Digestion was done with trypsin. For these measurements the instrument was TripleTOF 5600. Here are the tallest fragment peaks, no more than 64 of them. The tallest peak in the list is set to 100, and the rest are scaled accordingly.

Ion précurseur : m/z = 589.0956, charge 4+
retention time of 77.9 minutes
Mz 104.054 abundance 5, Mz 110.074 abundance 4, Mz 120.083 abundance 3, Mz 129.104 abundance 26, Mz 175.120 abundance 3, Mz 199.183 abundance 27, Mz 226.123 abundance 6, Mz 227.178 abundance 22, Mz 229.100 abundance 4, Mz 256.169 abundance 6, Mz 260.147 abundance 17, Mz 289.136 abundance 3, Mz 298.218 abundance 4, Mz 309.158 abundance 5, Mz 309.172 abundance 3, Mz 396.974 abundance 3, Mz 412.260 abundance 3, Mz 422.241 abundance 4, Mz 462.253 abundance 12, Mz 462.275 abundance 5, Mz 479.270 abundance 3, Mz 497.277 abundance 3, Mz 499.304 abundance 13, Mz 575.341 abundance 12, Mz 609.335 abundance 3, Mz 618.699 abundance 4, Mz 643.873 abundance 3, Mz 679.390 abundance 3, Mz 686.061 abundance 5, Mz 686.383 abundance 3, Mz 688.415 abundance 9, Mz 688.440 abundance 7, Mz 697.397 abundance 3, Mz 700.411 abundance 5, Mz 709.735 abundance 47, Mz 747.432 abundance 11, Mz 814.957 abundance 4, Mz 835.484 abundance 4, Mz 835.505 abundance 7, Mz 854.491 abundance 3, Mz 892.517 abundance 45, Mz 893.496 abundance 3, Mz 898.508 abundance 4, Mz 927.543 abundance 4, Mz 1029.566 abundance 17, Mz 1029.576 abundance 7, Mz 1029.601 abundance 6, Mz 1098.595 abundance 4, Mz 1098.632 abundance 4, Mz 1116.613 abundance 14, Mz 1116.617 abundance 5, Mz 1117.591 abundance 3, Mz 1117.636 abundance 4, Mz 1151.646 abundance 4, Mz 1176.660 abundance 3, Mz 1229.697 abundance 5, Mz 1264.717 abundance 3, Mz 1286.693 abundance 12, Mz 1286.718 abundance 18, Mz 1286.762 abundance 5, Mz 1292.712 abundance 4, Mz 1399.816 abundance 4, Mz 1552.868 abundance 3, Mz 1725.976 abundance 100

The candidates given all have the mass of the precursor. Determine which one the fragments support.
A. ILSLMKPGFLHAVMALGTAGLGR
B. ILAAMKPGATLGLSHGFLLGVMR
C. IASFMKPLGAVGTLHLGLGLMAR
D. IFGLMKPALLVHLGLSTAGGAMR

Choice B (ILAAMKPGATLGLSHGFLLGVMR). Compare the matched b and y ions: 6 for A, 19 for B, 2 for C and 3 for D.

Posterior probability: 99%
Explained peaks: 104.054: immonium M | 110.074: immonium H | 120.083: immonium F | 175.120: y1 | 199.183: a2 | 226.123: internal PGA | 227.178: b2 | 256.169: internal LAA | 260.147: internal MK | 289.136: y2-NH3 | 298.218: b3 | 462.253: y4 | 497.277: internal PGATLG | 575.341: y5 | 618.699: y18 3+ | 643.873: y12 2+ | 686.061: y20 3+ | 688.415: y6 | 700.411: y13 2+ | 709.735: y21 3+ | 747.432: y22 3+ | 814.957: y16 2+ | 835.484: y7 | 854.491: y17-H2O 2+ | 892.517: y8 | 927.543: y18 2+ | 1029.566: y9 | 1098.595: y10-H2O | 1116.613: y10 | 1229.697: y11 | 1286.693: y12 | 1399.816: y13 | 1725.976: y17